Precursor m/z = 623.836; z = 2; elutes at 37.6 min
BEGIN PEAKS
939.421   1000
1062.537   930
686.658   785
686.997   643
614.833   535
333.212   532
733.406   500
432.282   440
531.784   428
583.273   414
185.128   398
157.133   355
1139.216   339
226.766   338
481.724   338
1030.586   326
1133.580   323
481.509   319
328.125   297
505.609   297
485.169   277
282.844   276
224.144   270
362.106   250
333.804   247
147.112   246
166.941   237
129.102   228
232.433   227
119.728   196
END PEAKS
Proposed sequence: IASNQSVDVK(+58.01)K
Est. probability: 0.75
Observed mass: 1245.657 Da
Assigned peaks:
BEGIN PEAKS
939.421   1000 <n/a>
1062.537   930 <y9>
686.658   785 <n/a>
686.997   643 <n/a>
614.833   535 <prec-H2O 2+>
333.212   532 <y2>
733.406   500 <y6>
432.282   440 <y3>
531.784   428 <n/a>
583.273   414 <n/a>
185.128   398 <b2>
157.133   355 <a2>
1139.216   339 <n/a>
226.766   338 <n/a>
481.724   338 <n/a>
1030.586   326 <n/a>
1133.580   323 <y10>
481.509   319 <n/a>
328.125   297 <n/a>
505.609   297 <n/a>
485.169   277 <n/a>
282.844   276 <n/a>
224.144   270 <n/a>
362.106   250 <n/a>
333.804   247 <n/a>
147.112   246 <y1>
166.941   237 <n/a>
129.102   228 <y1-H2O>
232.433   227 <n/a>
119.728   196 <n/a>
END PEAKS

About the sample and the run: Origin (species): Mus musculus. Digestion: trypsin. The measurements were made on Orbitrap Fusion.